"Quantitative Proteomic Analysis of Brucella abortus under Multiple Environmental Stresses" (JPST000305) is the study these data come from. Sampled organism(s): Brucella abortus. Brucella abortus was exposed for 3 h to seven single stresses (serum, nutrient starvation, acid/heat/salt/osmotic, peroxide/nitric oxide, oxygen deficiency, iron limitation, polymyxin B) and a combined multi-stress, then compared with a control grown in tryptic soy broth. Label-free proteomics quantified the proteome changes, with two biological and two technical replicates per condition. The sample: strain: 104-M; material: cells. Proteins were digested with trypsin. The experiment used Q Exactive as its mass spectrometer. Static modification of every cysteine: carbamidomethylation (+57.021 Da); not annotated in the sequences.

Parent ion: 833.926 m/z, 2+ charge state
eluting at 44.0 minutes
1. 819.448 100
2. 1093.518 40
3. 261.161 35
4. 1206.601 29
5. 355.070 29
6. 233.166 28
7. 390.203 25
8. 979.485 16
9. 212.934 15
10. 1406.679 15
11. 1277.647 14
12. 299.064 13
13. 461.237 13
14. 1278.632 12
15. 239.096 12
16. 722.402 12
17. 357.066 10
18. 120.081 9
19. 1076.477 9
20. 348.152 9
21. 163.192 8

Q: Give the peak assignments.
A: 722.402 y(6); 819.448 y(7); 979.485 y(8); 1093.518 y(9); 1206.601 y(10); 1277.647 y(11); 1406.679 y(12); 261.161 b(2); 390.203 b(3); 461.237 b(4); 1076.477 y(9)-17; 233.166 a(2); 120.081 F immonium

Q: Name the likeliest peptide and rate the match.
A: IFEALNCPPHEAIR (0.99)

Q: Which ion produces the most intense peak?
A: You are looking at y(7) at m/z 819.448, which corresponds to the last 7 residues (PPHEAIR), charge 1+.

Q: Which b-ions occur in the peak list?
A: b2, b3 and b4.